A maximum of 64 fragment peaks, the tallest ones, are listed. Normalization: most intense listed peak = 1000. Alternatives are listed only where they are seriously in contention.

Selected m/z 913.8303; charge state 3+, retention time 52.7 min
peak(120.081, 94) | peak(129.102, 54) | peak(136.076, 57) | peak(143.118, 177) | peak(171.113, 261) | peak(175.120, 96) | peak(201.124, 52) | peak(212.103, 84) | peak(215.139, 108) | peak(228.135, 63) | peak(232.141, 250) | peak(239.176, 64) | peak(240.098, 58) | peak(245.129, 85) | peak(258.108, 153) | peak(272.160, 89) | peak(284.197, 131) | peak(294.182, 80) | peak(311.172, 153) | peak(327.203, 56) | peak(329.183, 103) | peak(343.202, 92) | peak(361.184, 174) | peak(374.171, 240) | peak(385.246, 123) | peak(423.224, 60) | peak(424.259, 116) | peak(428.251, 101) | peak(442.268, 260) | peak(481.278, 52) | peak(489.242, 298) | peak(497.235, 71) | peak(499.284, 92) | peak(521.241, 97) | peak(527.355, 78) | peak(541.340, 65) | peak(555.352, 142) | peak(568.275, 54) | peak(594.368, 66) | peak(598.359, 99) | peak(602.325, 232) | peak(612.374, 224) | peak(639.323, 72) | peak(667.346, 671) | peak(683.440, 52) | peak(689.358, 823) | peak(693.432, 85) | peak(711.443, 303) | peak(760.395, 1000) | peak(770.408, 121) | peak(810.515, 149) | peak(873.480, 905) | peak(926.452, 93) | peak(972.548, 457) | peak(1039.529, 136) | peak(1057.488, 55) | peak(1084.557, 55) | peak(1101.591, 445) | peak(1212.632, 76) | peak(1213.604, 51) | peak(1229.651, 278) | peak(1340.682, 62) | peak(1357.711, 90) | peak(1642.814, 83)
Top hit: AVITGLGVVSSIGNNQQEVLASLQEGR (prob. 99%)
Modified residues: none | Elemental formula: C116H199N35O41 | Precursor error: +4.7 ppm | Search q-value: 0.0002 | Order not shown by the fragments: A1-V2, S10-I12, G13-N15
Ion assignments: {"175.120": "y1", "232.141": "y2", "361.184": "y3", "489.242": "y4", "602.325": "y5", "689.358": "y6", "760.395": "y7", "873.480": "y8", "972.548": "y9", "1101.591": "y10", "1229.651": "y11", "1357.711": "y12", "1642.814": "y15", "171.113": "b2", "284.197": "b3", "385.246": "b4", "442.268": "b5", "555.352": "b6", "612.374": "b7", "711.443": "b8", "810.515": "b9", "1084.557": "y10-NH3", "1212.632": "y11-NH3", "1340.682": "y12-NH3", "424.259": "b5-H2O", "594.368": "b7-H2O", "693.432": "b8-H2O", "143.118": "a2", "527.355": "a6", "201.124": "int SI", "215.139": "int IT", "228.135": "int GLG", "240.098": "int QE-H2O", "258.108": "int QE", "272.160": "int ITG", "311.172": "int SLQ-H2O", "327.203": "int GLGV", "329.183": "int SLQ"}

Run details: Enzymatic digestion was performed using trypsin. Tandem mass spectra were obtained on Q Exactive.